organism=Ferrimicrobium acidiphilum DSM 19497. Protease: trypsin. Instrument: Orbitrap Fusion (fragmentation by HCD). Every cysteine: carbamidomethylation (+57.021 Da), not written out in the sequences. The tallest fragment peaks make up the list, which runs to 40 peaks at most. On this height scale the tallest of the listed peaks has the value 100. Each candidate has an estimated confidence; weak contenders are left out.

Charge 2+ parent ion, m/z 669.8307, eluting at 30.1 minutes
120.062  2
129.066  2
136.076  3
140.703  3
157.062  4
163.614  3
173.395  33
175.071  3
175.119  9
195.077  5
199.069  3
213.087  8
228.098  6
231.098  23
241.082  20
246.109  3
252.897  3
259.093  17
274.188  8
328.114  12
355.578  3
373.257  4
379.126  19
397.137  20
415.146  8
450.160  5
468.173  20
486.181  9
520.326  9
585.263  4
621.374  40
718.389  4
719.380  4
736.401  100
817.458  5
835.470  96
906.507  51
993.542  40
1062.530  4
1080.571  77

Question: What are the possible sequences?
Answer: EESSAVDTFVVR
Assignment confidence: 99%

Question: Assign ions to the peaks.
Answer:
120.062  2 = n/a
129.066  2 = n/a
136.076  3 = n/a
140.703  3 = n/a
157.062  4 = internal SS-H2O
163.614  3 = n/a
173.395  33 = n/a
175.071  3 = internal SS
175.119  9 = y1
195.077  5 = n/a
199.069  3 = n/a
213.087  8 = n/a
228.098  6 = internal SSA-H2O
231.098  23 = a2
241.082  20 = b2-H2O
246.109  3 = internal SSA
252.897  3 = n/a
259.093  17 = b2
274.188  8 = y2
328.114  12 = b3-H2O
355.578  3 = n/a
373.257  4 = y3
379.126  19 = n/a
397.137  20 = n/a
415.146  8 = b4-H2O
450.160  5 = n/a
468.173  20 = n/a
486.181  9 = b5-H2O
520.326  9 = y4
585.263  4 = n/a
621.374  40 = y5
718.389  4 = y6-H2O
719.380  4 = y6-NH3
736.401  100 = y6
817.458  5 = y7-H2O
835.470  96 = y7
906.507  51 = y8
993.542  40 = y9
1062.530  4 = n/a
1080.571  77 = y10

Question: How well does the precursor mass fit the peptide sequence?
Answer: The computed m/z is 669.8304; the error is therefore +0.4 ppm.

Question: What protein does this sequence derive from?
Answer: PspA-associated domain-containing protein (FEAC_03820, A0A0D8FYD5), residues 264 to 275.

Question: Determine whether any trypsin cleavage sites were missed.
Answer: The peptide contains none.